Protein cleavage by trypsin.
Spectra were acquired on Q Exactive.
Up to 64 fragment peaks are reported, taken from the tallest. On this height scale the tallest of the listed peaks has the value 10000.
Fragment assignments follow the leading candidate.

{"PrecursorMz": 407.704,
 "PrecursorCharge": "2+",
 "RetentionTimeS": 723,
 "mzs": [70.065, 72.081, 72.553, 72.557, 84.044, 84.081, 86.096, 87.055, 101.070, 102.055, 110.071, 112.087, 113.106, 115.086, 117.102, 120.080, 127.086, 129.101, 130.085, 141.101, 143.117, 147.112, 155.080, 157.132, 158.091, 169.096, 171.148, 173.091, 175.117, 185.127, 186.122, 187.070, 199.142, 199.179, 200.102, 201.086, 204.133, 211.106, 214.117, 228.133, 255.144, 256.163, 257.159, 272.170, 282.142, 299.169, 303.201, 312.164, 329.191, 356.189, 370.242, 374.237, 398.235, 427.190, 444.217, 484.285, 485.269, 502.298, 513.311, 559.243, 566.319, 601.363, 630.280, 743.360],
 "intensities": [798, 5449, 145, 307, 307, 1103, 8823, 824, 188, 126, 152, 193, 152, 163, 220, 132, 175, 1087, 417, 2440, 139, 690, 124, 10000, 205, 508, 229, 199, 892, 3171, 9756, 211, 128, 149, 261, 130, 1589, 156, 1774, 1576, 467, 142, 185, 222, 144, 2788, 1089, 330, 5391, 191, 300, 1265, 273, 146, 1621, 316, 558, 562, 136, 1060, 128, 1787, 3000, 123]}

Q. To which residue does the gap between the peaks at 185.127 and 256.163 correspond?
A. The gap equals 71.036 and corresponds to alanine (A), which has a residue mass of 71.037.

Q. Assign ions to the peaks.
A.
| m/z | ion |
|---|---|
| 157.132 | a2 |
| 86.096 | L/I immonium |
| 329.191 | y3 |
| 185.127 | b2 |
| 630.280 | y6 |
| 444.217 | y4 |
| 559.243 | y5 |
| 175.117 | y1 |
| 70.065 | P immonium |
| 255.144 | y2-NH3 |
| 312.164 | y3-NH3 |
| 272.170 | y2 |
| 187.070 | internal-AD |
| 158.091 | y1-NH3 |
| 112.087 | R-NH3 immonium |
| 127.086 | internal-GP-CO |
| 427.190 | y4-NH3 |
| 256.163 | b3 |
| 155.080 | internal-GP |
| 743.360 | y7 |

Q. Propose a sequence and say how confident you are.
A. ALADDGPR, firm

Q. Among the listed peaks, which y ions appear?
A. y1, y2, y3, y4, y5, y6 and y7.

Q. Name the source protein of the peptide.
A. Phosphoribosylformylglycinamidine synthase subunit PurL (purL, A0A0K2G9U4), residues 363 to 370.

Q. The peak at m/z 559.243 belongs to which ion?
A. The ion y5 accounts for m/z 559.243: the last 5 residues (DDGPR), charge 1+.